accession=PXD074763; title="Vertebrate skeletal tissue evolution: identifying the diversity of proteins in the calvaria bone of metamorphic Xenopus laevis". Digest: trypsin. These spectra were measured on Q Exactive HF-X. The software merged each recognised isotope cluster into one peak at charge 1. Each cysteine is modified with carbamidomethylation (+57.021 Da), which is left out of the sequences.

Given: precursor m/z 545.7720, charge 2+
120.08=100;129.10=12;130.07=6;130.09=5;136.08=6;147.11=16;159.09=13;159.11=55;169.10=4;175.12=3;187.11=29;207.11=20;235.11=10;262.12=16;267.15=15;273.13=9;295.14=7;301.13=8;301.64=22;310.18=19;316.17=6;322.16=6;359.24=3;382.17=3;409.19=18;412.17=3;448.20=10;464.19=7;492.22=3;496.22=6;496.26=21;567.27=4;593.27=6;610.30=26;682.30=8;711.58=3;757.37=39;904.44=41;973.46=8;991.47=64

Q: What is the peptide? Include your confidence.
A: VSFFNWYK
Probability: 99%
Other candidates: none

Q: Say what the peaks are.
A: y1 147.11 | y2 310.18 | y3 496.26 | y4 610.30 | y5 757.37 | y6 904.44 | y7 991.47 | b2 187.11 | y1-H2O 129.10 | y1-NH3 130.09 | y4-NH3 593.27 | y7-H2O 973.46 | b2-H2O 169.10 | b3-H2O 316.17 | a2 159.11 | int(SF-CO) 207.11 | int(SF) 235.11 | int(FN) 262.12 | int(FF-CO) 267.15 | int(NW-CO) 273.13 | int(FF) 295.14 | int(NW) 301.13 | int(FFN) 409.19 | int(FNW) 448.20 | int(NWY) 464.19 | int(SFFN) 496.22 | Imm-F 120.08 | Imm-Y 136.08 | Imm-W 159.09

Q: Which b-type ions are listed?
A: b2.

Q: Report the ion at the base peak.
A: m/z 120.08: Imm-F, the immonium ion of phenylalanine.

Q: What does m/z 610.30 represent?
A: The ion y4 gives the peak at m/z 610.30; it corresponds to the last 4 residues (NWYK), charge 1+.

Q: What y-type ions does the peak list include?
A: y1, y2, y3, y4, y5, y6 and y7.